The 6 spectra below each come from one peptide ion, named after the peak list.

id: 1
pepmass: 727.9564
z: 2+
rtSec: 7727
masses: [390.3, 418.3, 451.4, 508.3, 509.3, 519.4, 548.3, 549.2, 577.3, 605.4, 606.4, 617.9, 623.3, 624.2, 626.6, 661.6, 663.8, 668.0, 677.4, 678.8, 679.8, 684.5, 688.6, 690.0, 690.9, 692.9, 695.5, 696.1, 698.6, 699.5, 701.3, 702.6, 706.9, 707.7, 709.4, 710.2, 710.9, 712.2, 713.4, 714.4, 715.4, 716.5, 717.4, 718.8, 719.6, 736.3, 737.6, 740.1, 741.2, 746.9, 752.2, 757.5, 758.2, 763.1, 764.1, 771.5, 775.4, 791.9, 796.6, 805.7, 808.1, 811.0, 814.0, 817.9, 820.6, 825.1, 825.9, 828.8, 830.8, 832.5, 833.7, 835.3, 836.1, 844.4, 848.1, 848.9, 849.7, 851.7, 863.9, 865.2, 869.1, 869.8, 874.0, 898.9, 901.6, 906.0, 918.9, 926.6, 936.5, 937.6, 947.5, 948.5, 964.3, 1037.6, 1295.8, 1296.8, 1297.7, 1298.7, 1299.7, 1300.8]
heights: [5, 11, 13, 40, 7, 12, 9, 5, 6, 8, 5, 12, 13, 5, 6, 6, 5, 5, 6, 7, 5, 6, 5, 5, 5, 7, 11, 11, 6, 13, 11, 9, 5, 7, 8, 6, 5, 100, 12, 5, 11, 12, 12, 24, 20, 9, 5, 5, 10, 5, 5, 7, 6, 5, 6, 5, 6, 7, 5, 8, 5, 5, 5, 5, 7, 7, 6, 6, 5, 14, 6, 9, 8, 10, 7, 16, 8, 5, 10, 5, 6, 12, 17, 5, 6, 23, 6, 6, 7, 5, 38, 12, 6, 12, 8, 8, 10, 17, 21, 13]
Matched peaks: {"390.3": "a1", "418.3": "b1", "451.4": "y1", "508.3": "y2", "509.3": "y2 isotope", "519.4": "b2", "605.4": "y3-H2O", "623.3": "y3", "624.2": "y3 isotope", "718.8": "p-H2O^2", "736.3": "y4", "832.5": "b5", "833.7": "b5 isotope", "936.5": "y6", "947.5": "b6", "948.5": "b6 isotope", "1037.6": "y7"}
Top candidate: [TMTpro]-LTSLIDGK[TMTpro] (confidence 0.99)
Explained intensity: 24%

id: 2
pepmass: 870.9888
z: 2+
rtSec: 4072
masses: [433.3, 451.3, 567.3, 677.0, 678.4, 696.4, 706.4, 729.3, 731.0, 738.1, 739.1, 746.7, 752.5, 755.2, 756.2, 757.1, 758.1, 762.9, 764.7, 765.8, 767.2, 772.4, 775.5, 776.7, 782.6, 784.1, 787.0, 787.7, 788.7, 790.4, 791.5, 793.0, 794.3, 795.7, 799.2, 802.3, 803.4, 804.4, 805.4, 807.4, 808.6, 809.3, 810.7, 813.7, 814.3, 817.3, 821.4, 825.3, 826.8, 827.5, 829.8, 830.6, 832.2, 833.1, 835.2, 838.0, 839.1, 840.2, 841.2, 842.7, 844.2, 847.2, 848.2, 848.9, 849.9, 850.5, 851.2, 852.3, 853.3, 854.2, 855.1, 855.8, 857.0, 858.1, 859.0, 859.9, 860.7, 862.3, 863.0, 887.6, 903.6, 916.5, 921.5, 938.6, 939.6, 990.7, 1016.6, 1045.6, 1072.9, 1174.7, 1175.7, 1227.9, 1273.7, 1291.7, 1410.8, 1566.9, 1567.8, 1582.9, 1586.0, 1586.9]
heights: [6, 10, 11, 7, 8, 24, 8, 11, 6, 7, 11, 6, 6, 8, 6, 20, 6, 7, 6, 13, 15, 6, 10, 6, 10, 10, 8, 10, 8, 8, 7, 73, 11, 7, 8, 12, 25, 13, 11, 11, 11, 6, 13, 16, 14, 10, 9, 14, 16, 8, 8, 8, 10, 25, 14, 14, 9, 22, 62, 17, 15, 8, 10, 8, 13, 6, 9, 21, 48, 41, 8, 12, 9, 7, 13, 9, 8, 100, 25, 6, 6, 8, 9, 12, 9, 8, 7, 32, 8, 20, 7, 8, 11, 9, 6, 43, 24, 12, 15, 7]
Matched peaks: {"433.3": "b1", "451.3": "y3-NH3", "567.3": "y4", "678.4": "y5-H2O", "696.4": "y5", "784.1": "b10^2", "803.4": "b4", "804.4": "b4 isotope", "807.4": "y6-H2O", "825.3": "y6", "862.3": "p-H2O^2", "916.5": "b5", "921.5": "y7-NH3", "938.6": "y7", "1045.6": "b6", "1174.7": "b7", "1175.7": "b7 isotope", "1273.7": "b8", "1291.7": "y10-NH3", "1410.8": "b9", "1566.9": "b10", "1567.8": "b10 isotope"}
Top candidate: [TMTpro]-QQLELEEVHRR (confidence 0.99)
Explained intensity: 29%

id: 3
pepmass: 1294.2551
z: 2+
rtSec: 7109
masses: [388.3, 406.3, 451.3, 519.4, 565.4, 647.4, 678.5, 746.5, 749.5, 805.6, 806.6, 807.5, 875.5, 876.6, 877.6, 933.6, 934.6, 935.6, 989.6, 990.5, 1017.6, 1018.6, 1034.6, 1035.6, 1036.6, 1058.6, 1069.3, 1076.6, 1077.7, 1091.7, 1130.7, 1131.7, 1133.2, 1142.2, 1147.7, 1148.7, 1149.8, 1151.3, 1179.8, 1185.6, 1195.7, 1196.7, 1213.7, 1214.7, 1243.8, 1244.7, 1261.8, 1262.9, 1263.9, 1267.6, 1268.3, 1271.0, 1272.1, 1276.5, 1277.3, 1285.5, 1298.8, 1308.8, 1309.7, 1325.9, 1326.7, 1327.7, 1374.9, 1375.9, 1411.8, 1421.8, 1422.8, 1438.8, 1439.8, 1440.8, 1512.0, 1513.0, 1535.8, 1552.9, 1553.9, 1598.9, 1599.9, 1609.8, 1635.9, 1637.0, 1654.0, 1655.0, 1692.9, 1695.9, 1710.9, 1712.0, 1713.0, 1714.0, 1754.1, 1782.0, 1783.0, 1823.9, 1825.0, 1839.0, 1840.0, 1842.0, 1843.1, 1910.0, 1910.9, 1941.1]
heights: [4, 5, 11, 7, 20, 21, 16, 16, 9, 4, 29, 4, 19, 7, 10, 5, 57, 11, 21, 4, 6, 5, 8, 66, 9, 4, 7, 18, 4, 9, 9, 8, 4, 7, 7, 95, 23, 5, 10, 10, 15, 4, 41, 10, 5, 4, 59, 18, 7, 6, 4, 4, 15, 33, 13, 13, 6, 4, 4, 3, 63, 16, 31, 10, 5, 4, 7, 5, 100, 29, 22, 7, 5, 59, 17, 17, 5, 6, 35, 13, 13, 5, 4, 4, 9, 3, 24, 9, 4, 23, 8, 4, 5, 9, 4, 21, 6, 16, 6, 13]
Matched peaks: {"406.3": "b1", "451.3": "y1", "519.4": "b2", "565.4": "y2", "647.4": "b3", "678.5": "y3", "746.5": "b4", "749.5": "y4", "806.6": "y5", "807.5": "y5 isotope", "875.5": "b5", "876.6": "b5 isotope", "877.6": "y6", "934.6": "y7", "935.6": "y7 isotope", "989.6": "b6", "990.5": "b6 isotope", "1017.6": "y8-H2O", "1035.6": "y8", "1036.6": "y8 isotope", "1058.6": "b7-H2O", "1076.6": "b7", "1077.7": "b7 isotope", "1091.7": "y18^2", "1130.7": "y9-H2O", "1148.7": "y9", "1149.8": "y9 isotope", "1185.6": "a8", "1195.7": "b8-H2O", "1213.7": "b8", "1214.7": "b8 isotope", "1243.8": "y10-H2O", "1261.8": "y10", "1262.9": "y10 isotope", "1285.5": "p-H2O^2", "1298.8": "a9", "1308.8": "b9-H2O", "1326.7": "b9", "1327.7": "b9 isotope", "1374.9": "y11", "1375.9": "y11 isotope", "1411.8": "a10", "1421.8": "b10-H2O", "1422.8": "b10-NH3", "1439.8": "b10", "1440.8": "b10 isotope", "1512.0": "y12", "1513.0": "y12 isotope", "1535.8": "b11-NH3", "1552.9": "b11", "1553.9": "b11 isotope", "1598.9": "y13", "1599.9": "y13 isotope", "1635.9": "b12-H2O", "1654.0": "b12", "1655.0": "b12 isotope", "1692.9": "b13-H2O", "1710.9": "b13", "1712.0": "b13 isotope", "1713.0": "y14", "1714.0": "y14 isotope", "1754.1": "a14", "1782.0": "b14", "1783.0": "b14 isotope", "1823.9": "y15-H2O", "1825.0": "y15-NH3", "1839.0": "b15", "1840.0": "b15 isotope", "1842.0": "y15", "1843.1": "y15 isotope", "1910.0": "b16", "1910.9": "b16 isotope", "1941.1": "y16"}
Top candidate: [TMTpro]-TIQVENSHLILTGAGALNK[TMTpro] (confidence 0.99)
Explained intensity: 87%

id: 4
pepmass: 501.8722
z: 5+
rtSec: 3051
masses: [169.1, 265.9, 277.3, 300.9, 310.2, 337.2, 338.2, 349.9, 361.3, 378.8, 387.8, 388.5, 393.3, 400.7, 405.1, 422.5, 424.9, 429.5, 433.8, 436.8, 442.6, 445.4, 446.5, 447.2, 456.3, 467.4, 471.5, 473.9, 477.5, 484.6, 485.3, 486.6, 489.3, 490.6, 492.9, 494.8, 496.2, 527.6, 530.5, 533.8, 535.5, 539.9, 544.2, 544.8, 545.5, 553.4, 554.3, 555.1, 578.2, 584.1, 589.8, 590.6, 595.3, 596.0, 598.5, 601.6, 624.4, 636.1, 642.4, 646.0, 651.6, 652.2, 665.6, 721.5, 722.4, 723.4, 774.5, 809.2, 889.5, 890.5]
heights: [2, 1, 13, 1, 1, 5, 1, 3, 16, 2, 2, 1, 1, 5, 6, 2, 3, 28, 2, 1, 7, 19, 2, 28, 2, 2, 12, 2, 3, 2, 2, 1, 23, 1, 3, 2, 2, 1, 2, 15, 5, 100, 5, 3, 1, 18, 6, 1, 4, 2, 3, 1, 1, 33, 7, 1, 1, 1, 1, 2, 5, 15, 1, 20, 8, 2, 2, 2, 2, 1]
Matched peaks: {"277.3": "y5^2", "361.3": "y7^2", "445.4": "y9^2", "539.9": "b10^3", "553.4": "y5", "554.3": "y5 isotope", "596.0": "b12^3", "721.5": "y7", "722.4": "y7 isotope"}
Top candidate: [TMTpro]-HASSSPESPK[TMTpro]PAPAPGSHR (confidence 0.99)
Explained intensity: 48%

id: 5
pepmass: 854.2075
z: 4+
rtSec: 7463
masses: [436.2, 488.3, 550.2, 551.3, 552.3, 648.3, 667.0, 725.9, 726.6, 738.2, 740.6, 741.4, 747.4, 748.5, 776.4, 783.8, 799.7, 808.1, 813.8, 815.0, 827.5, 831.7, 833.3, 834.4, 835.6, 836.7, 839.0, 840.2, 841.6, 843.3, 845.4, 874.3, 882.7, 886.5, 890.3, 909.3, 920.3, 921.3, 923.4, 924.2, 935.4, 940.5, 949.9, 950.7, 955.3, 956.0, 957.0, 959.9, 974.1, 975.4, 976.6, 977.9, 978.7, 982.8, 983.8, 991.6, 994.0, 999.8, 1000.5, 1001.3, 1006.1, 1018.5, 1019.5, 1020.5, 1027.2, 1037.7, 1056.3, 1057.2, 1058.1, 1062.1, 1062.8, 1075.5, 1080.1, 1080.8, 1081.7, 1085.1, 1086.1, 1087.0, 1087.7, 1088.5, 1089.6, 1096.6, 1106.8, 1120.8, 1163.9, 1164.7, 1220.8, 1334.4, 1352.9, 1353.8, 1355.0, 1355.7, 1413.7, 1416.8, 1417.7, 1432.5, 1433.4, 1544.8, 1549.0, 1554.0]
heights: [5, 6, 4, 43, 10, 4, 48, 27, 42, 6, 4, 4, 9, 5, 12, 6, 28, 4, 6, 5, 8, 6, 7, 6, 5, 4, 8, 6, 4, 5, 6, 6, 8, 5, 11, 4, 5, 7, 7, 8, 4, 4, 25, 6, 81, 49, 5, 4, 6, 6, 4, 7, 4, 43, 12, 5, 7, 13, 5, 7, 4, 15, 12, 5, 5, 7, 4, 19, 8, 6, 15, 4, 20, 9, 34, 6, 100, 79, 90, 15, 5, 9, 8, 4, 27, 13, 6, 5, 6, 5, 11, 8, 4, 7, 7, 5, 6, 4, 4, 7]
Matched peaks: {"436.2": "b1", "551.3": "b2", "552.3": "b2 isotope", "648.3": "b3", "667.0": "y10^3", "725.9": "y8^2", "747.4": "b4", "748.5": "b4 isotope", "776.4": "y13^3", "799.7": "b13^3", "955.3": "y18^3", "975.4": "b6", "976.6": "b6 isotope", "982.8": "b12^2", "999.8": "y10^2", "1000.5": "y7-H2O", "1018.5": "y7", "1019.5": "y7 isotope", "1057.2": "y11^2", "1080.8": "b19^3", "1106.8": "y12^2", "1163.9": "y13^2", "1334.4": "y16^2", "1416.8": "b10", "1417.7": "b10 isotope"}
Top candidate: [TMTpro]-MDPVNNINVDK[TMTpro]DK[TMTpro]PYLYC[Carbamidomethyl]FR (confidence 0.99)
Explained intensity: 34%

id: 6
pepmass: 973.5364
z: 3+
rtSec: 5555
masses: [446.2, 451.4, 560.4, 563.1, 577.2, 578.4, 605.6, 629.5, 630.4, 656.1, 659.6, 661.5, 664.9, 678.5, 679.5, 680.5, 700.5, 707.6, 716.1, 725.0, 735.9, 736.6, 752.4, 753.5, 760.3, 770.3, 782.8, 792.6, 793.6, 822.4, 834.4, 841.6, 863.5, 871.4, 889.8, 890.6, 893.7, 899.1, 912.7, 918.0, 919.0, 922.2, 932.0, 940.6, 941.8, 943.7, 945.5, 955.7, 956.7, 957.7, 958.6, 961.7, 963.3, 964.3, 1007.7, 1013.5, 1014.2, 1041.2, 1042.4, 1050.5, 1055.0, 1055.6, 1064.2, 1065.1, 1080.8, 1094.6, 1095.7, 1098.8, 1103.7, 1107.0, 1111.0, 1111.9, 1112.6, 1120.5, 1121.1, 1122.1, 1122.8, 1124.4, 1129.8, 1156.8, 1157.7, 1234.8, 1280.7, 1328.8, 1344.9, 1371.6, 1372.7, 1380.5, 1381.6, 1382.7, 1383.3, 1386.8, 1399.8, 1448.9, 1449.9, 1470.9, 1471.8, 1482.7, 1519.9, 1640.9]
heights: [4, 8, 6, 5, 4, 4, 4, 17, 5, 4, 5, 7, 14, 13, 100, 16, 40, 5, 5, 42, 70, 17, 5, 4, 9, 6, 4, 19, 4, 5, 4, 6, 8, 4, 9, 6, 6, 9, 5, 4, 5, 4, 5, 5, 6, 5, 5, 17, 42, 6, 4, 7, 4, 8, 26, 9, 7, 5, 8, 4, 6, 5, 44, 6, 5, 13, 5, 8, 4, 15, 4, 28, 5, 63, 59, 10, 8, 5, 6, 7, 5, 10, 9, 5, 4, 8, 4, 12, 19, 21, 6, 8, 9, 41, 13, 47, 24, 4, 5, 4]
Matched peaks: {"451.4": "y1", "629.5": "b10^2", "664.9": "b11^2", "679.5": "y3", "680.5": "y3 isotope", "700.5": "b12^2 or b4-H2O", "725.0": "y11^2", "735.9": "b13^2", "760.3": "y12^2", "792.6": "y4", "793.6": "y4 isotope", "863.5": "b16^2", "893.7": "y5", "899.1": "b17^2", "956.7": "b18^2", "1007.7": "y6", "1013.5": "b19^2", "1064.2": "b20^2", "1111.9": "b21-H2O^2", "1120.5": "b21^2", "1122.8": "y7", "1234.8": "b23^2", "1328.8": "b11", "1399.8": "b12", "1448.9": "y11", "1449.9": "y11 isotope", "1470.9": "b13", "1471.8": "b13 isotope", "1519.9": "y12"}
Top candidate: [TMTpro]-RAEGGPVGTQAAAPGTADNTLPMK[TMTpro] (confidence 0.99)
Explained intensity: 58%

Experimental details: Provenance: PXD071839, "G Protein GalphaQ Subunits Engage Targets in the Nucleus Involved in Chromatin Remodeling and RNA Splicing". Species: Homo sapiens. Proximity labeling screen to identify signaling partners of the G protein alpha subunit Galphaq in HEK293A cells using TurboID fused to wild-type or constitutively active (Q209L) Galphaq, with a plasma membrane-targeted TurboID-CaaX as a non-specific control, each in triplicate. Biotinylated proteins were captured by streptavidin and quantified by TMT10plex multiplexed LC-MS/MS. Experimental condition: strain: HEK293A; material: cells; extract: streptavidin pulldown of biotinylated proteins; multiplexed conditions: Galphaq(Q209L)-TurboID, Galphaq(wild type)-TurboID, TurboID-CaaX control. Digestion of the proteins employed trypsin. Peptides were fragmented with CID and the spectra were recorded on Orbitrap Fusion. The fragment scans are low resolution (about ±0.5 m/z).